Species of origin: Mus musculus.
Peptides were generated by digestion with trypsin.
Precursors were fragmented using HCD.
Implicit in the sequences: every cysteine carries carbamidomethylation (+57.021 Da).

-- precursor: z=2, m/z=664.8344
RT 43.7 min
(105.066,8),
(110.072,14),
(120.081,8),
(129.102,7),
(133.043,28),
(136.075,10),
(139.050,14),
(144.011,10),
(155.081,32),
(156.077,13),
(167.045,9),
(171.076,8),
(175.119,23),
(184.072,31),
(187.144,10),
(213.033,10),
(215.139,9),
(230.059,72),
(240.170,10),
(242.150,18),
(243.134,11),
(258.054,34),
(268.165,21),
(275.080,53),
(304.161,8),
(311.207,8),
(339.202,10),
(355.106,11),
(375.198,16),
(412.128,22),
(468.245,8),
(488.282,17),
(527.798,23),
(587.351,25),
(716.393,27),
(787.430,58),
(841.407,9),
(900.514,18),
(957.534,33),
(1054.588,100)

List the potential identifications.
CNPGLAEVIAER (secure)

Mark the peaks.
{"a1": 133.043, "internal-PG": 155.081, "y1": 175.119, "internal-GLA": 242.150, "b2-NH3": 258.054, "internal-PGL": 268.165, "b2": 275.080, "y2": 304.161, "internal-PGLA": 339.202, "b3-NH3": 355.106, "y3": 375.198, "b4-NH3": 412.128, "internal-PGLAE": 468.245, "y4": 488.282, "y10²⁺": 527.798, "y5": 587.351, "y6": 716.393, "y7": 787.430, "y8": 900.514, "y9": 957.534, "y10": 1054.588}

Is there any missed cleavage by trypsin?
No, none.

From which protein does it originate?
Glycogen phosphorylase, muscle form (Pygm, Q9WUB3), residues 496 to 507.